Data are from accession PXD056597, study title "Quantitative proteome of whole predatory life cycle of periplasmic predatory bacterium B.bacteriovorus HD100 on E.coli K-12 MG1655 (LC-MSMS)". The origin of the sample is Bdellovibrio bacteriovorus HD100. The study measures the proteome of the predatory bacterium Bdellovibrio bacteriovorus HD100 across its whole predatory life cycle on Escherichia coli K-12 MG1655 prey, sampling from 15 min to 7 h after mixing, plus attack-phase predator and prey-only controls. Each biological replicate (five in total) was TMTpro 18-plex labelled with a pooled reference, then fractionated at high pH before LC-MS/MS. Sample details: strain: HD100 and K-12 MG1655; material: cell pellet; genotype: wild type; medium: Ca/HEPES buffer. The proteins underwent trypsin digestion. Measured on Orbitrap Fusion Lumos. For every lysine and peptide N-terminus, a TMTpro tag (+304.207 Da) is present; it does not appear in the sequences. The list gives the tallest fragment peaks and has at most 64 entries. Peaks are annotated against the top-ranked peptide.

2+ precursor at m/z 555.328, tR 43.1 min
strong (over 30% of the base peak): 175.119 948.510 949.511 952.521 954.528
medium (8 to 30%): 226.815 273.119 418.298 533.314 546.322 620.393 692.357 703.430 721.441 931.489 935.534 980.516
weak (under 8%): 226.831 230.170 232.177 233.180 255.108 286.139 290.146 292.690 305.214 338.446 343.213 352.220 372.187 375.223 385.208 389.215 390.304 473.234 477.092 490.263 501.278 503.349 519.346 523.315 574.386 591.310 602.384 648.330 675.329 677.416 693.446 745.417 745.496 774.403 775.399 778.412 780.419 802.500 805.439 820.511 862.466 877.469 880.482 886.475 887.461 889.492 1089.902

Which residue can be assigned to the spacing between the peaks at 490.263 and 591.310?
Gap 101.047: threonine (T), residue mass 101.048.

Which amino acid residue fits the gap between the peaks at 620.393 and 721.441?
Observed difference: 101.048. Matching residue: threonine (T). Residue mass: 101.048.

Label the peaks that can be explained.
y1 +R 175.119, y2 +D 290.146, y3 +V 389.215, y4 +T 490.263, y5 +T 591.310, y6 +T 692.357, b1 +I 418.298, b2 +T 519.346, b3 +T 620.393, b4 +T 721.441, b5 +V 820.511, b6 +D 935.534, y2-NH3 273.119, y3-NH3 372.187, y4-NH3 473.234, y6-NH3 675.329, b3-H2O 602.384, b4-H2O 703.430, b5-H2O 802.500, a1 390.304, a4 693.446, precursor-H2O^2 546.322, whole tag 305.214

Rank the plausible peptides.
ITTTVDR
How sure: confident

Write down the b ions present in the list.
b1, b2, b3, b4, b5 and b6.

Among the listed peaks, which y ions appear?
y1, y2, y3, y4, y5 and y6.

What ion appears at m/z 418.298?
mz=418.298; ion=b1; description=the first residue (I), charge 1+

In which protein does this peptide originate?
Large ribosomal subunit protein bL17 (rplQ, Q6MJ37), residues 35 to 41.